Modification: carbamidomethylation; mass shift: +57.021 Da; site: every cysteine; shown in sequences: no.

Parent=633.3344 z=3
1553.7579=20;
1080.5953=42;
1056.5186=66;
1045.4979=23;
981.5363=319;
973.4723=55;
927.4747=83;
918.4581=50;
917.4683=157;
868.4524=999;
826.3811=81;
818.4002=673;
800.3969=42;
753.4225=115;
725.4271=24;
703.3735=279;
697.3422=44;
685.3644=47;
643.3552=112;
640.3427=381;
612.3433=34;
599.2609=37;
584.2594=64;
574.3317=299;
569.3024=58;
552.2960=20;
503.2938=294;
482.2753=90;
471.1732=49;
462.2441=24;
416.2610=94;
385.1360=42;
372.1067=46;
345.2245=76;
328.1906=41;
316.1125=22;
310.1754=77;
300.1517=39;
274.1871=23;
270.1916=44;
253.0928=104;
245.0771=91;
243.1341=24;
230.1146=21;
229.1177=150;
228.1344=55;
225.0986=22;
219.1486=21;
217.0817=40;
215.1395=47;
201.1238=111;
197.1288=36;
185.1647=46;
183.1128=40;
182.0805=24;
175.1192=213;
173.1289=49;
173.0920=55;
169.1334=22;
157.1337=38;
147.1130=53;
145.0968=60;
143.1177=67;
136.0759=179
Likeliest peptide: RLPDSAIDLVDEASAAVR
ID confidence: 99%
Molecular formula: C80H136N24O29
Calculated monoisotopic mass: 1896.9905 Da
Precursor mass error: -4.8 ppm
Share of listed intensity explained: 71%
Cleavages seen: 15 of 17
Protein's organism: Verticillium dahliae
Measured neutral mass: 1896.981 Da
Residues whose order the peaks leave open: R1-L2, P3-D4
Peak identities:
mz,ion
175.1192,y1
201.1238,int ID-CO
217.0817,int DE-CO
229.1177,int ID
230.1146,int ASA
245.0771,int DE
270.1916,b2
274.1871,y2
316.1125,int DEA
345.2245,y3
416.2610,y4
482.2753,b4
503.2938,y5
569.3024,b5
574.3317,y6
612.3433,a6
640.3427,b6
685.3644,y7-H2O
703.3735,y7
725.4271,a7
753.4225,b7
800.3969,y8-H2O
818.4002,y8
868.4524,b8
917.4683,y9
981.5363,b9
1080.5953,b10

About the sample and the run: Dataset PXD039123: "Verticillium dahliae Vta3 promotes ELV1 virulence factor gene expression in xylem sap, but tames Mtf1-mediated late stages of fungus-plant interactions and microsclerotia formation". The sample derives from Verticillium dahliae JR2. Sample conditions: strain: JR2; material: mycelium; medium: potato dextrose medium; time: 5 days growth; extract: GFP-Trap pull-down eluate. Protease for the digest: trypsin. Instrument | Q Exactive HF. Fragment m/z values are singly charged equivalents where a charge could be assigned, and as recorded otherwise.